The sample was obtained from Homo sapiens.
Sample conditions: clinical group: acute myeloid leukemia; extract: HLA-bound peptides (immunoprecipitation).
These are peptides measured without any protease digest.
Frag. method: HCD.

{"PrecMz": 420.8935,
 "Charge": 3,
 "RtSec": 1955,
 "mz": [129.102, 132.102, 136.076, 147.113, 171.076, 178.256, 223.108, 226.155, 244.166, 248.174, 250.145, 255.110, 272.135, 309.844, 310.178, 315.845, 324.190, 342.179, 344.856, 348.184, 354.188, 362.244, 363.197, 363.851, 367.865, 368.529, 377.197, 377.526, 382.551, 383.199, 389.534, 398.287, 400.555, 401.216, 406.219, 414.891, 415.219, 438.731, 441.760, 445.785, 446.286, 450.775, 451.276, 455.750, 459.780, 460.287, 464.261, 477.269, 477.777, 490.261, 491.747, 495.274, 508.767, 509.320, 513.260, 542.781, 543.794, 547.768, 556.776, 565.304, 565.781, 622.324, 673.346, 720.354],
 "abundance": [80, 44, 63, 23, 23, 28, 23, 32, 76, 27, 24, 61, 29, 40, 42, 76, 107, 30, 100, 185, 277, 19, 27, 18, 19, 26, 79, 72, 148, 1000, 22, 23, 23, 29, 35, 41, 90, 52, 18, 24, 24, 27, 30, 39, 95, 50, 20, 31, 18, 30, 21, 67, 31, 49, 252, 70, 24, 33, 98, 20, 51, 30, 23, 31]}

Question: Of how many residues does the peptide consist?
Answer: 10 residues.

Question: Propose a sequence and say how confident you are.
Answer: DRLRTERDSL
How sure: 99%

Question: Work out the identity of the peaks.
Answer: y1 (132.102), b2-17 (255.110), b2 (272.135), y9^3+ (382.551), precursor-18^3+ (414.891), precursor-17^3+ (415.219), y7^2+ (438.731), b7-17^2+ (455.750), b7^2+ (464.261), y4 (490.261), y8^2+ (495.274), b8-17^2+ (513.260), b9-17^2+ (556.776), y6 (720.354)